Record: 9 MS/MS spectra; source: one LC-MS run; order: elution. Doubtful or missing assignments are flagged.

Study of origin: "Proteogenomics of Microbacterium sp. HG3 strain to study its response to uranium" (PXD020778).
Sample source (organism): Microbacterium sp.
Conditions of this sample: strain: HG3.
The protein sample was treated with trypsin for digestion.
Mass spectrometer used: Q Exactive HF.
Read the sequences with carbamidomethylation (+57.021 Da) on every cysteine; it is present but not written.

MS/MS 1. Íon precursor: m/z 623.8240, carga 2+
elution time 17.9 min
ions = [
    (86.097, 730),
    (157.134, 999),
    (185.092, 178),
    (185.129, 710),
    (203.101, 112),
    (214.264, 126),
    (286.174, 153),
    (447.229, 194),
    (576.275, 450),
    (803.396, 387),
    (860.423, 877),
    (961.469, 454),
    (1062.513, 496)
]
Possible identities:
#1 AITTGGGIEGSAGR | 90%
Modifications: none; Molecular formula: C50H87N17O20; Calculated mass: 1245.6313 Da; Explained intensity: 98%; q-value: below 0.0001
Peaks accounted for:
a2 157.13
y10 860.42
immonium L/I 86.10
b2 185.13
y12 1062.51
y11 961.47
y6 576.28
y9 803.40
y5 447.23
int(TT-H2O) 185.09
b3 286.17
int(TT) 203.10

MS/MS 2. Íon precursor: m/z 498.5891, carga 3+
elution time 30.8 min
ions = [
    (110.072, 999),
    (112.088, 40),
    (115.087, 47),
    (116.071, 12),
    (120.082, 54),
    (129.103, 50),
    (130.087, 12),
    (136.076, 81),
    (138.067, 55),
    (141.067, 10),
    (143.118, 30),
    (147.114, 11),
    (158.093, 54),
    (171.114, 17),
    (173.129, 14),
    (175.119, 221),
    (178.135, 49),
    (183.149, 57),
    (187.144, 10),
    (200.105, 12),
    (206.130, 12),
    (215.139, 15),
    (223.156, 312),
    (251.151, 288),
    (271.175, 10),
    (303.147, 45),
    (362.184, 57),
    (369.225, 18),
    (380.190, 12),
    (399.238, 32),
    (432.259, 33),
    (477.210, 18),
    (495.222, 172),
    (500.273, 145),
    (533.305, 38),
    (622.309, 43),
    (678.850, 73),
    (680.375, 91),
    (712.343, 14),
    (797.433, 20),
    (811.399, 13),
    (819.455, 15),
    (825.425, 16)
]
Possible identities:
#1 HLEDYRFTGSIR | 99%
Modifications: none; Molecular formula: C66H100N20O20; Calculated mass: 1492.7423 Da; Explained intensity: 83%; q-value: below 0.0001
Peaks accounted for:
immonium H 110.07
a2 223.16
b2 251.15
y1 175.12
b4 495.22
y8^2 500.27
y6 680.38
immonium Y 136.08
y11^2 678.85
b3-H2O 362.18
immonium F 120.08
y1-NH3 158.09
y10^2 622.31
immonium R-NH3 112.09
y5 533.31
y4 432.26
b4-H2O 477.21
y7-NH3 819.46
b3 380.19
y2-NH3 271.18

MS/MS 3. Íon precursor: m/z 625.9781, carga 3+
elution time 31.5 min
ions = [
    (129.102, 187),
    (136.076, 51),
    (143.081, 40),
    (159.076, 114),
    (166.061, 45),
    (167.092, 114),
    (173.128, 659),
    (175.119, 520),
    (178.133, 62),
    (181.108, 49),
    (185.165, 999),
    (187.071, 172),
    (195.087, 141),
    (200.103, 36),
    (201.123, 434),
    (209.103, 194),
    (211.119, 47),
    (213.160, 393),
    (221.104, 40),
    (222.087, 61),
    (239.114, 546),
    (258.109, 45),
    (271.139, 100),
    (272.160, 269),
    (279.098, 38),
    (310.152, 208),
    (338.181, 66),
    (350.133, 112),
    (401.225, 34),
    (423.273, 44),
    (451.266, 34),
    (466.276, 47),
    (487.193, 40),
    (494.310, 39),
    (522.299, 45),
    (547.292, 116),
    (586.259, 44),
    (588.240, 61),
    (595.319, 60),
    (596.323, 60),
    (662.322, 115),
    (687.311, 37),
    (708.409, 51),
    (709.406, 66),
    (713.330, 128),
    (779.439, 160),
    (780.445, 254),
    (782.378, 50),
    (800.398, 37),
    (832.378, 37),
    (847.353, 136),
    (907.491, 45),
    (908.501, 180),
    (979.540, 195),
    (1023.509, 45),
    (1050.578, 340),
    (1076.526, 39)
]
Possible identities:
#1 LVTHAYDVLSDDESRR | 90%
Modifications: none; Molecular formula: C79H126N24O29; Calculated mass: 1874.9123 Da; Explained intensity: 39%; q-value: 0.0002
Peaks accounted for:
a2 185.17
y1 175.12
b2 213.16
int(THA) 310.15
y7-NH3 847.35
y12^2 713.33
y4 547.29
y5 662.32
int(AYD) 350.13
int(VTH) 338.18
immonium Y 136.08
b7-H2O 782.38
b5 522.30
a4 423.27
int(HAYD) 487.19
a5 494.31
y9 1076.53
y14^2 832.38
b7 800.40
b4 451.27
y3-NH3 401.23

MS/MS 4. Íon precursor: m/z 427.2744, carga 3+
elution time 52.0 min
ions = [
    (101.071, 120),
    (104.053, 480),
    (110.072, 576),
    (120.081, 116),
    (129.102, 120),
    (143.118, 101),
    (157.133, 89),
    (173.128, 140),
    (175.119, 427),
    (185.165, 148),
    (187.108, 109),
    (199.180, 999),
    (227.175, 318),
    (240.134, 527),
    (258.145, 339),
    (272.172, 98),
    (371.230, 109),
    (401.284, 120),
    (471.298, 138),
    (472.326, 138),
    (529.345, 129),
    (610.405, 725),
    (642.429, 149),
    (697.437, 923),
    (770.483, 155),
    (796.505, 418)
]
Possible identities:
#1 LLGSLVSPLKPR | 99%
Modifications: none; Molecular formula: C59H106N16O15; Calculated mass: 1278.8024 Da; Explained intensity: 65%; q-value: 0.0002
Peaks accounted for:
a2 199.18
y6 697.44
y5 610.41
int(LGS-H2O) 240.13
y1 175.12
y7 796.51
int(LGS) 258.15
b2 227.18
int(VS) 187.11
b4 371.23
y2 272.17

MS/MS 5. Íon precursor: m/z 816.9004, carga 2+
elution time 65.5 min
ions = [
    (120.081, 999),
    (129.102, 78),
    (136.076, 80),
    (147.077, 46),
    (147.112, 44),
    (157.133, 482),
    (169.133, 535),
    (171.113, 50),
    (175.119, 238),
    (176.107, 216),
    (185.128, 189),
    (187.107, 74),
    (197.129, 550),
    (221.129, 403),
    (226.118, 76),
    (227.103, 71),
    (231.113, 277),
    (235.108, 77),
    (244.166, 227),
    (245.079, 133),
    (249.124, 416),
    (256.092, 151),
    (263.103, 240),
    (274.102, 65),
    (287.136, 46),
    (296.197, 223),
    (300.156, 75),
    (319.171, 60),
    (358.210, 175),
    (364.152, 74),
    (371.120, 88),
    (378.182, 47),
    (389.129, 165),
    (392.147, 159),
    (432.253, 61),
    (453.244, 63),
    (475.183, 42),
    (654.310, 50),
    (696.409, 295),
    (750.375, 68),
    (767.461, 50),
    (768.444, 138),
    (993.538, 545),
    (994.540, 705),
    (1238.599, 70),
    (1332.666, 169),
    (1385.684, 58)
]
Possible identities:
#1 FTFDEPEAPQLNPK | 90%
Modifications: none; Molecular formula: C75H109N17O24; Calculated mass: 1631.7831 Da; Explained intensity: 42%; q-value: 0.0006
Peaks accounted for:
immonium F 120.08
y9 993.54
b2 249.12
a2 221.13
y6 696.41
b2-H2O 231.11
y2 244.17
y3 358.21
int(FDE) 392.15
y1-H2O 129.10
int(TFD) 364.15
int(PQLN) 453.24
b3-H2O 378.18
y1 147.11

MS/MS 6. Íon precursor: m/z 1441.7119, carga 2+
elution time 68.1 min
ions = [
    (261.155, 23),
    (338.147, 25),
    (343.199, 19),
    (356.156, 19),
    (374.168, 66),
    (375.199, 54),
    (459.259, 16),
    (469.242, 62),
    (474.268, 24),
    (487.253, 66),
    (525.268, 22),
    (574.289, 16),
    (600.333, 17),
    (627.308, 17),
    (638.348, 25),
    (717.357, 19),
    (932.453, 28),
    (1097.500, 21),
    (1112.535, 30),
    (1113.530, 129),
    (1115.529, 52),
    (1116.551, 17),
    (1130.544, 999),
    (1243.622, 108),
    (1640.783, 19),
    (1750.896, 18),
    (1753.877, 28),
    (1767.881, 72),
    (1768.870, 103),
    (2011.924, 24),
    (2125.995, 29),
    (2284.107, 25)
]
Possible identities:
#1 GSASAIISANGGEPENALIPTNTNEVNGGK | 90%
Modifications: none; Molecular formula: C119H196N36O47; Calculated mass: 2881.4054 Da; Explained intensity: 89%; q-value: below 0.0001
Peaks accounted for:
y11 1130.54
y11-NH3 1113.53
y12 1243.62
y17 iso1 1768.87
y17 1767.88
b5 374.17
b6 487.25
b6-H2O 469.24
y4 375.20
b13 1115.53
y11-H2O 1112.54
y9 932.45
int(PENALI) 638.35
y5 474.27
y3 261.16
int(PENAL) 525.27
int(ASAI) 343.20
y7 717.36
b5-H2O 356.16
b7 600.33
a6 459.26

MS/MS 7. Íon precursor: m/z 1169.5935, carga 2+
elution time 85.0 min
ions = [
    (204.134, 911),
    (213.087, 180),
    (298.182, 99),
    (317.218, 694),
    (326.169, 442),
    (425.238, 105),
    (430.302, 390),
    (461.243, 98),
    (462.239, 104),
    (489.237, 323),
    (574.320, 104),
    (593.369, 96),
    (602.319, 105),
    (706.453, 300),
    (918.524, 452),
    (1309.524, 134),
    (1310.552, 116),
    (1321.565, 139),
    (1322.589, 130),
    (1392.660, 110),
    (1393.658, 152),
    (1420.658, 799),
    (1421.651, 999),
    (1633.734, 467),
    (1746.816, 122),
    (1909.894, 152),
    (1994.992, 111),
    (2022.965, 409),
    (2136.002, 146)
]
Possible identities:
#1 VGETFACDREGVVPDLYLLGK | 90%
Modifications: only the fixed ones; Molecular formula: C104H164N26O33S; Calculated mass: 2337.1675 Da; Explained intensity: 74%; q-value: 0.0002
Peaks accounted for:
b13 iso1 1421.65
y2 204.13
b13 1420.66
y3 317.22
y8 918.52
int(PDL) 326.17
y4 430.30
int(PDLY) 489.24
y6 706.45
int(PD) 213.09
a13 iso1 1393.66
b12 1321.57
a13 1392.66
int(PDLYL) 602.32
int(VPDL) 425.24
y5 593.37

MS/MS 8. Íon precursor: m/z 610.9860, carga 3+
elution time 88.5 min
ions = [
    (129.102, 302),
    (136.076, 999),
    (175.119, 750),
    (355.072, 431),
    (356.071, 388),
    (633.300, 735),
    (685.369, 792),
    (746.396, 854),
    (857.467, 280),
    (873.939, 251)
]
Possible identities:
#1 TDRLM[+15.9949]LLDTASLYFR | 90%
Modifications: oxidation on M5; Molecular formula: C81H131N21O25S; Calculated mass: 1829.9346 Da; Explained intensity: 76%; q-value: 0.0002
Peaks accounted for:
immonium Y 136.08
b6 746.40
y5 685.37
y1 175.12
b5 633.30
y7 857.47

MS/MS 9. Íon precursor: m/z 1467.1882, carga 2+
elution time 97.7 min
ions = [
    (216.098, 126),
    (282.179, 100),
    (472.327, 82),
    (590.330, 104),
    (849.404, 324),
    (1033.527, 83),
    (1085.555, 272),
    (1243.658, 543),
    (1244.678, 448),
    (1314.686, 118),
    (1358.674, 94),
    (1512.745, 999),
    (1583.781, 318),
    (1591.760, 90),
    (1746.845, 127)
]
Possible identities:
#1 YWAAQGGPVEQYAPGSWGPASADDLLAR | 60%
Peaks accounted for:
y15 1512.75
y16 1583.78
y11 1085.56
y17 1746.85
y13 1358.67
y4 472.33